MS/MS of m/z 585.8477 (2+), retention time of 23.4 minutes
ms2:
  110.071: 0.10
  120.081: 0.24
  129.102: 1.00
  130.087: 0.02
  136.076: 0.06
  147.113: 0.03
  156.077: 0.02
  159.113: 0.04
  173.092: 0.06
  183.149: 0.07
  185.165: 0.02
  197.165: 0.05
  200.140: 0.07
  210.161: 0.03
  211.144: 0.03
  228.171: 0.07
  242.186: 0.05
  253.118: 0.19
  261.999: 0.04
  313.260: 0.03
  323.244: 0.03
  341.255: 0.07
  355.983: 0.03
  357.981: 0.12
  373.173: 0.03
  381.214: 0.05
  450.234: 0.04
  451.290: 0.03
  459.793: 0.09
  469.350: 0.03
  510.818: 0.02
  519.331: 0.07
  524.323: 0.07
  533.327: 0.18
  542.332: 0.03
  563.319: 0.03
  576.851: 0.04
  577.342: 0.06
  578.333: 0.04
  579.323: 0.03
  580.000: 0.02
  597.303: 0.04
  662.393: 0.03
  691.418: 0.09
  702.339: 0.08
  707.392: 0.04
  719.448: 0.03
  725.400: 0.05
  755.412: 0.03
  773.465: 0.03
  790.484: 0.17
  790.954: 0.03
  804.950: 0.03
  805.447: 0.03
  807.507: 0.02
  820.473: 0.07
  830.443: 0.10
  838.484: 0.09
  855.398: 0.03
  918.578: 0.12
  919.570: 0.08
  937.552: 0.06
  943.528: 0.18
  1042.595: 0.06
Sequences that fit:
1. KVIKSYAKFS (99%)
Mods: none
Error: +0.0 ppm
Matched intensity: 43%
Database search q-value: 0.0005
Organism: Homo sapiens
Order taken from the database: S5-Y6
Labelled peaks: 253.118: y2 +FS, 381.214: y3 +K, 830.443: y7, 943.528: y8 +I, 1042.595: y9 +V, 228.171: b2 +KV, 341.255: b3 +I, 469.350: b4 +K, 719.448: b6 +SY, 790.484: b7 +A, 918.578: b8 +K, 459.793: b8++, 533.327: b9++ +F, 597.303: y5-H2O, 210.161: b2-H2O, 211.144: b2-NH3, 323.244: b3-H2O, 773.465: b7-NH3, 524.323: b9-H2O++, 313.260: a3, 200.140: internal AK, 242.186: internal IK, 450.234: internal KSYA, 120.081: imm(F), 136.076: imm(Y)

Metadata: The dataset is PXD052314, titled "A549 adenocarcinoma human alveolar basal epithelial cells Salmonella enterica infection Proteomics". Organisms in this study: Escherichia coli and Homo sapiens. Recorded for this sample: strain: A549; material: cells. No protease was added before measurement. Instrument: Orbitrap Exploris 480, HCD.